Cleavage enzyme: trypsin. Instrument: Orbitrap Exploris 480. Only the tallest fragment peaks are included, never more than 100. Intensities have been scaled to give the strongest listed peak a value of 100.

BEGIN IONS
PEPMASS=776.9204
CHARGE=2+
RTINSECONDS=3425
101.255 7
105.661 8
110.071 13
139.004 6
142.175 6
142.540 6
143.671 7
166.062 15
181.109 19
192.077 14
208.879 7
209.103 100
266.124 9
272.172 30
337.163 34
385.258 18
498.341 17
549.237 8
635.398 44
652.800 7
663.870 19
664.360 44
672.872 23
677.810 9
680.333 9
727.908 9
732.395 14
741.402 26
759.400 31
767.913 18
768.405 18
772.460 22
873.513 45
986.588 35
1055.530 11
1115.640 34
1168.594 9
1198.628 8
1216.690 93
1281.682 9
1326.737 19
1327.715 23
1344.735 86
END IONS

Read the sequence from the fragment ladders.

Given a precursor m/z of 776.9204 and a charge of 2+, the neutral mass equals 1551.826 Da.

y ladder, read from the C-terminal end, beginning with water plus a proton (19.018):
y2 272.172: +253.154 = perhaps P + R (order unknown)
y3 385.258: +113.086 = L/I
y4 498.341: +113.083 = L/I
y5 635.398: +137.057 = H
y6 772.460: +137.062 = H
y7 873.513: +101.053 = T
y8 986.588: +113.075 = L/I
y9 1115.640: +129.052 = E
y10 1216.690: +101.050 = T
y11 1344.735: +128.045 = Q
From the end of the y ladder to the whole peptide (MH+): 208.10 = perhaps A + H (order unknown)

b ions, from the N-terminus, starting at a proton (1.007):
b2 209.103: +208.096 = perhaps A + H (order unknown)
b3 337.163: +128.060 = Q
b? 680.333: +343.170 = a gap of unknown composition
b? 1168.594: +488.261 = a gap of unknown composition
b? 1281.682: +113.088 = L/I
Delta mass, final b ion to full peptide (MH+ minus water): 253.14 = perhaps P + R (order unknown)

Partial sequence: [gap 208.096]QTELTHHLL[gap 253.154]. L = Leu or Ile.

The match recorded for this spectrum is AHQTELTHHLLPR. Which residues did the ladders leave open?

208.096 Da is AH, whose residues add up to 208.096.
253.154 Da is PR, whose residues add up to 253.154.
The peptide's calculated mass is 1551.827 Da.

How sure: firm, 99%
Fragment assignments: 209.103 b2 | 1216.690 y10 | 1344.735 y11 | 873.513 y7 | 664.360 y11-NH3^2 | 635.398 y5 | 986.588 y8 | 337.163 b3 | 1115.640 y9 | 272.172 y2 | 741.402 y12^2 | 672.872 y11^2 | 1327.715 y11-NH3 | 772.460 y6 | 663.870 y11-H2O^2 | 1326.737 y11-H2O | 181.109 a2 | 385.258 y3 | 768.405 precursor-NH3^2 | 767.913 precursor-H2O^2 | 498.341 y4 | 732.395 y12-H2O^2 | 110.071 H immonium | 680.333 b6 | 266.124 int(HQ) | 1168.594 b10 | 1281.682 b11 | 549.237 b5-H2O